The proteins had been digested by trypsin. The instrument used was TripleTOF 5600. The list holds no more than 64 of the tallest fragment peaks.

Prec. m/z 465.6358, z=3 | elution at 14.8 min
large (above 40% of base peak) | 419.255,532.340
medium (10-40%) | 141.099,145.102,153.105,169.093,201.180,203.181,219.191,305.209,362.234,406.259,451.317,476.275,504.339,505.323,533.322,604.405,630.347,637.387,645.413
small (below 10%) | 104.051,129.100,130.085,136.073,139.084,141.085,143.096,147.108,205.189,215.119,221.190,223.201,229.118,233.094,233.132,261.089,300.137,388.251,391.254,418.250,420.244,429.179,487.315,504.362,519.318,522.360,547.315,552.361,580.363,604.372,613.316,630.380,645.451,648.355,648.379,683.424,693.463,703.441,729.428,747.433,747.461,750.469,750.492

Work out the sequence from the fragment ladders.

The precursor m/z of 465.6358 at charge 3+ translates to a neutral mass of 1393.886 Da.

y series from the C-terminal end, starting value H2O + H+ (19.018):
y1 451.317: +432.299 = K(+304.21)
y2 522.360: +71.043 = A
y3 637.387: +115.027 = D
y4 750.469: +113.082 = L/I
Delta (MH+ - last y): 644.42 = residues left unassigned

In the b series, reading runs from the N-terminus and begins at a proton (1.007):
b1 419.255: +418.248 = N with the terminal +304.21
b2 532.340: +113.085 = L/I
b3 645.413: +113.073 = L/I

The peptide matched here is [iTRAQ8plex]-NIIIDAK[iTRAQ8plex]; its mass is calculated as 1393.875 Da. The ladders do not distinguish L from I.

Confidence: 0.95
Matched peaks:
  419.26 b1
  532.34 b2
  451.32 y1
  504.34 a2
  505.32 y2-NH3
  637.39 y3
  645.41 b3
  522.36 y2
  391.25 a1
  750.47 y4